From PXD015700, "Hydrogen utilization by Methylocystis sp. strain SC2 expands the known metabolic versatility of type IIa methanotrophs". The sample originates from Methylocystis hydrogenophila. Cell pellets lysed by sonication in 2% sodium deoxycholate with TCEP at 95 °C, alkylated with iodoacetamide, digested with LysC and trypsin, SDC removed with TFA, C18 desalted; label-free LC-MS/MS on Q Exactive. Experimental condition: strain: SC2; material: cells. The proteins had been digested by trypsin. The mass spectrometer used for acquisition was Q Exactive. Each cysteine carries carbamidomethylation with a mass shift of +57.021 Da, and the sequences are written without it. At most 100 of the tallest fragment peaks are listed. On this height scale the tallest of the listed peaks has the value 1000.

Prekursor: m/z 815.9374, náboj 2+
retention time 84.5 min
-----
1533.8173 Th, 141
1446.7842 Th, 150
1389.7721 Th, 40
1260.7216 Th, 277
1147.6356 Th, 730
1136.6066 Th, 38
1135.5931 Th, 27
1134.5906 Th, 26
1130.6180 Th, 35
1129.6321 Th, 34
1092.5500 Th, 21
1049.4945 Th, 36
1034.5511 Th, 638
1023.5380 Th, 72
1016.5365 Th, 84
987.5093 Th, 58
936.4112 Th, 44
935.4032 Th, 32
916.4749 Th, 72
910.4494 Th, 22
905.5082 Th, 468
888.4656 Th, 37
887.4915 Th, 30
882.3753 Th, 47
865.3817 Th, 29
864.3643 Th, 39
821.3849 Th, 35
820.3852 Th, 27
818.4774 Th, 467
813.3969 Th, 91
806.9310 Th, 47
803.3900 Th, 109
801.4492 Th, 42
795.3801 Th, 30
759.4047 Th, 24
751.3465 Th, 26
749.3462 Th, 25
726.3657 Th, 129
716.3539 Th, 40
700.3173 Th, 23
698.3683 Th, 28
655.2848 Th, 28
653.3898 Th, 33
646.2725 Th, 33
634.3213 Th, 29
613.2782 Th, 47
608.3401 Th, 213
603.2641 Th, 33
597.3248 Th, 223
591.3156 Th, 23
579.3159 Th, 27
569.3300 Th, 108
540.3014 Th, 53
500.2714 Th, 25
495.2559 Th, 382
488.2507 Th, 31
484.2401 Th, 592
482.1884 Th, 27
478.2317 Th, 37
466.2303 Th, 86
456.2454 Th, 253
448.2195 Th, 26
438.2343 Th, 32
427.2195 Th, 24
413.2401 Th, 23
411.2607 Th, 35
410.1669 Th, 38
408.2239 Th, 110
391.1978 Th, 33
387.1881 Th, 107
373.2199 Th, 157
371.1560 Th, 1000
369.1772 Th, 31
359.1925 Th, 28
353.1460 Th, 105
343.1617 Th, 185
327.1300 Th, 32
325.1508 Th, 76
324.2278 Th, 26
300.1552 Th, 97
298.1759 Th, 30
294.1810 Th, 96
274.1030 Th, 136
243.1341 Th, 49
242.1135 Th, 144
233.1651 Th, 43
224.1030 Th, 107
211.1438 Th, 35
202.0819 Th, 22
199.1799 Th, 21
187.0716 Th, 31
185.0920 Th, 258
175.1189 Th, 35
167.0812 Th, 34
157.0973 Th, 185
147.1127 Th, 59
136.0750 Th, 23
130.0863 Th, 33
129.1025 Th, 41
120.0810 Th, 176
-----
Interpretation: PSGEIIESPIISNFK (confidence 0.99)
Chemical formula: C74H119N17O24; Error: -0.7 ppm; Bonds covered: 14 of 14; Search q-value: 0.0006; Protein: DNA-directed RNA polymerase subunit beta' (rpoC, A0A3G8M113); Order not shown by the fragments: none
Fragment ions: 147.1127 y1, 294.1810 y2, 408.2239 y3, 495.2559 y4, 608.3401 y5, 818.4774 y7, 905.5082 y8, 1034.5511 y9, 1147.6356 y10, 1260.7216 y11, 1389.7721 y12, 1446.7842 y13, 1533.8173 y14, 185.0920 b2, 242.1135 b3, 371.1560 b4, 484.2401 b5, 597.3248 b6, 726.3657 b7, 813.3969 b8, 910.4494 b9, 1023.5380 b10, 129.1025 y1-H2O, 130.0863 y1-NH3, 391.1978 y3-NH3, 478.2317 y4-NH3, 591.3156 y5-NH3, 801.4492 y7-NH3, 887.4915 y8-H2O, 1016.5365 y9-H2O, 1129.6321 y10-H2O, 1130.6180 y10-NH3, 167.0812 b2-H2O, 224.1030 b3-H2O, 353.1460 b4-H2O, 466.2303 b5-H2O, 579.3159 b6-H2O, 157.0973 a2, 343.1617 a4, 456.2454 a5, 569.3300 a6, 698.3683 a7, 806.9310 precursor-H2O^2, 187.0716 internal-GE, 202.0819 internal-SN, 211.1438 internal-PI, 243.1341 internal-EI, 274.1030 internal-SGE, 298.1759 internal-SPI, 300.1552 internal-GEI, 324.2278 internal-PII, 387.1881 internal-SGEI, 411.2607 internal-SPII, 413.2401 internal-GEII, 427.2195 internal-IESP, 120.0810 imm. F